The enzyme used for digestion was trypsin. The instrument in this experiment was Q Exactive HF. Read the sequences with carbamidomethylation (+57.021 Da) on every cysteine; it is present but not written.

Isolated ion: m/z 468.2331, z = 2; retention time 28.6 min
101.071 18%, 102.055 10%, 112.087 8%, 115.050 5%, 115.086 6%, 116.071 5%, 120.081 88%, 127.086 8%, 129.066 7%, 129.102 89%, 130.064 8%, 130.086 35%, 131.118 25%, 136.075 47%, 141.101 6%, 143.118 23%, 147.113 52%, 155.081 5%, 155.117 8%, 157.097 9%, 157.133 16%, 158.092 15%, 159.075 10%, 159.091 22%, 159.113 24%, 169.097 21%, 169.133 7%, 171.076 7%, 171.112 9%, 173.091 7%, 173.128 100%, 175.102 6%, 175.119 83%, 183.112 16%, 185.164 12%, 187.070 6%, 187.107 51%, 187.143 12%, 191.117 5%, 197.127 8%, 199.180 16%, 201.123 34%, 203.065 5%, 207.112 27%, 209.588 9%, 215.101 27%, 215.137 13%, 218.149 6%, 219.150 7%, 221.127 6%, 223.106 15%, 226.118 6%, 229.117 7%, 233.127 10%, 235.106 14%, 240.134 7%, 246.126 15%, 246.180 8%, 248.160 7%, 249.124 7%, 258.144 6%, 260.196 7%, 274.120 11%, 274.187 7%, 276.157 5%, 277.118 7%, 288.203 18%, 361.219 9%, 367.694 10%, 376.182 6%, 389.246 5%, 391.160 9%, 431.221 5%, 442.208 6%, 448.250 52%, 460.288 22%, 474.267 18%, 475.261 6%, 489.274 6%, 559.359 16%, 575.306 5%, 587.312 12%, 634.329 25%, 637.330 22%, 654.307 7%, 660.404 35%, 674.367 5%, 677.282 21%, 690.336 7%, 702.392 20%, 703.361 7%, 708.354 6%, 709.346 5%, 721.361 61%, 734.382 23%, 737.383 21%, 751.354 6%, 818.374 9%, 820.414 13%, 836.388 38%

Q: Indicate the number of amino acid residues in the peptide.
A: It contains 8 residues.

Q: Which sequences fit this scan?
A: VN(deam)SWSSVR, 0.99

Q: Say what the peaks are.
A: 112.087 imm. R-NH3; 158.092 y1-NH3; 159.091 imm. W; 175.119 y1; 187.107 a2; 215.101 b2; 274.187 y2; 361.219 y3; 431.221 y4-NH3; 448.250 y4; 634.329 y5; 721.361 y6; 818.374 y7-H2O; 836.388 y7